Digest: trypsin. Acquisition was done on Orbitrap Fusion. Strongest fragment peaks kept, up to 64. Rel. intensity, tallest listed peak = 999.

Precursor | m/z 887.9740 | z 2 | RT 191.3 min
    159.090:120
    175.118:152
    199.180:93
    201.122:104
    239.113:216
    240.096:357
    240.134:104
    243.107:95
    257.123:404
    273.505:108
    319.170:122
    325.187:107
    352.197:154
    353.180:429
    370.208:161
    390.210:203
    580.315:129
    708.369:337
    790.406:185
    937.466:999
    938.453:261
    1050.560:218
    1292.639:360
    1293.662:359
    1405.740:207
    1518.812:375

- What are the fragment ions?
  {"937.466": "y9", "353.180": "b3-NH3", "257.123": "b2", "1518.812": "y14", "1292.639": "y12", "240.096": "b2-NH3", "708.369": "b6-NH3", "1050.560": "y10", "239.113": "b2-H2O", "1405.740": "y13", "390.210": "y4", "790.406": "y8", "370.208": "b3", "352.197": "b3-H2O", "175.118": "y1", "580.315": "b5-NH3", "319.170": "y3", "243.107": "internal-NQ"}

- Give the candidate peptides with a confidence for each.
  1) QQILNQIFGTLEAGSR (firm)